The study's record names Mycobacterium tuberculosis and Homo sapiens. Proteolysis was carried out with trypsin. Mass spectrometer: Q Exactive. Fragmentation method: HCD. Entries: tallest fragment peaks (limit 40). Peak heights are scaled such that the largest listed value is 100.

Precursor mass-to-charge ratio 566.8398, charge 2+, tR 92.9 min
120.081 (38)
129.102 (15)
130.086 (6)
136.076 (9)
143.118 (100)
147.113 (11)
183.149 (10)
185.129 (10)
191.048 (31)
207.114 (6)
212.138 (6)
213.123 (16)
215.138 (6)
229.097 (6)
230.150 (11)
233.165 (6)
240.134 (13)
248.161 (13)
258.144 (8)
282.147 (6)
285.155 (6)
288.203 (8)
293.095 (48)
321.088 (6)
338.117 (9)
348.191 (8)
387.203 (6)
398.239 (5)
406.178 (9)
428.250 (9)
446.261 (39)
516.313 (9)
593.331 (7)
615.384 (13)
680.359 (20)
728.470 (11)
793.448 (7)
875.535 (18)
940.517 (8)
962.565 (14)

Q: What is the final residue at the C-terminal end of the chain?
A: K (lysine).

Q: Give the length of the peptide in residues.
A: 10 residues in total.

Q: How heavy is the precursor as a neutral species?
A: From (m/z − 1.00728) × 2 we get 1131.665 Da.

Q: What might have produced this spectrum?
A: (cam)-LSFLVNALAK
Est. probability: 0.85

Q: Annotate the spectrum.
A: 120.081 [immonium F], 129.102 [y_1-H2O], 130.086 [y_1-NH3], 143.118 [a_1], 147.113 [y_1], 185.129 [internal AL], 230.150 [a_2], 240.134 [b_2-H2O], 258.144 [b_2], 285.155 [internal VNA], 348.191 [internal SFL], 387.203 [b_3-H2O], 398.239 [internal LVNA], 516.313 [y_5], 615.384 [y_6], 728.470 [y_7], 875.535 [y_8], 962.565 [y_9]